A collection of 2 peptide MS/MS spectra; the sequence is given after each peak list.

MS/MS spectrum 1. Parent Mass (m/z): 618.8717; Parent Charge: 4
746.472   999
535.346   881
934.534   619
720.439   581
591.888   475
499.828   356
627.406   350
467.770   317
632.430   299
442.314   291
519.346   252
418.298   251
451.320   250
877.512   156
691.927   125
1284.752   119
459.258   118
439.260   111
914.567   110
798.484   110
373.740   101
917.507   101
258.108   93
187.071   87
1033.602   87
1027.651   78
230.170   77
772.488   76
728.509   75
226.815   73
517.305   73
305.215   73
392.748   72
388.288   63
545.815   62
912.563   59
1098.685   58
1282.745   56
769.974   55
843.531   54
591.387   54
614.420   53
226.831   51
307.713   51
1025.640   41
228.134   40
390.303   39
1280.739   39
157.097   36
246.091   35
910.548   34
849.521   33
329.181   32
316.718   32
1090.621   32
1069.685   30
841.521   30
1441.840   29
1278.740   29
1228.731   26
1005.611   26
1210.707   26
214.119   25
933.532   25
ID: [+304.2071]-ITLNMGVGEAIADK[+304.2071]K[+304.2071]
Conf.: 99%
Lower-ranked matches: n/a
Molecular formula: C91[13C]21H193N21[15N]6O31S; Theoretical neutral mass: 2471.4603 Da; Order not shown by the fragments: none
Explained peaks: int GV at 157.097, int GE at 187.071, int GVG at 214.119, int LN at 228.134, int NM at 246.091, int GEA at 258.108, cleaved tag at 305.215, int TLN at 329.181, a1 at 390.303, b1 at 418.298, y2++ at 442.314, y1 at 451.320, y3++ at 499.828, b2 at 519.346, y4++ at 535.346, y5++ at 591.888, b3-H2O at 614.420, y6++ at 627.406, b3 at 632.430, y7++ at 691.927, y8++ at 720.439, b4 at 746.472, y9++ at 769.974, y10++ at 798.484, a5 at 849.521, b5 at 877.512, b6-NH3 at 917.507, b6 at 934.534, a7 at 1005.611, b7 at 1033.602, y4 at 1069.685, b8 at 1090.621

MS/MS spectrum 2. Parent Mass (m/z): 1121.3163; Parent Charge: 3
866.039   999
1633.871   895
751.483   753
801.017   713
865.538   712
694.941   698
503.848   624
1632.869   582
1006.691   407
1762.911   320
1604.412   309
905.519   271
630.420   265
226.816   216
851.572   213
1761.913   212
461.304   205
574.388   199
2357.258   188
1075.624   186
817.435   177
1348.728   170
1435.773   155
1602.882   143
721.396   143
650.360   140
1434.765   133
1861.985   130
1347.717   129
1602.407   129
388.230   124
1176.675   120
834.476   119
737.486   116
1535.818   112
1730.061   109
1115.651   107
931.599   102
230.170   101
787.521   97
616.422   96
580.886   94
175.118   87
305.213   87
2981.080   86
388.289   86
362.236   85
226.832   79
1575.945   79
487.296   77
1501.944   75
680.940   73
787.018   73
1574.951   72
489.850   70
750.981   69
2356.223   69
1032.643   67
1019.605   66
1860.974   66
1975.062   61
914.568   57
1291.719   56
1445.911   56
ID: [+304.2071]-GVLK[+304.2071]PGVELVEPTSGNTGIALAYVAAAR
Conf.: 99%
Lower-ranked matches: n/a
Molecular formula: C139[13C]14H255N35[15N]4O44; Theoretical neutral mass: 3360.9266 Da; Order not shown by the fragments: P5-G6, S14-N16, G18-I19
Explained peaks: y1 at 175.118, cleaved tag at 305.213, b1 at 362.236, y4 at 388.230, b2 at 461.304, y5 at 487.296, b4++ at 503.848, b3 at 574.388, b6++ at 580.886, b7++ at 630.420, y6 at 650.360, b8++ at 694.941, y7 at 721.396, b9++ at 751.483, b10++ at 801.017, y8 at 834.476, b11++ at 865.538, b11++ iso1 at 866.039, y9 at 905.519, b4 at 1006.691, y11 at 1075.624, y12 at 1176.675, y15 at 1434.765, y15 iso1 at 1435.773, y16 at 1535.818, y17 at 1632.869, y17 iso1 at 1633.871, b11 at 1730.061, y18 at 1761.913, y18 iso1 at 1762.911, y19 at 1860.974, y19 iso1 at 1861.985

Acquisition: Protease: trypsin. Mass spectrometer used: Orbitrap Fusion Lumos.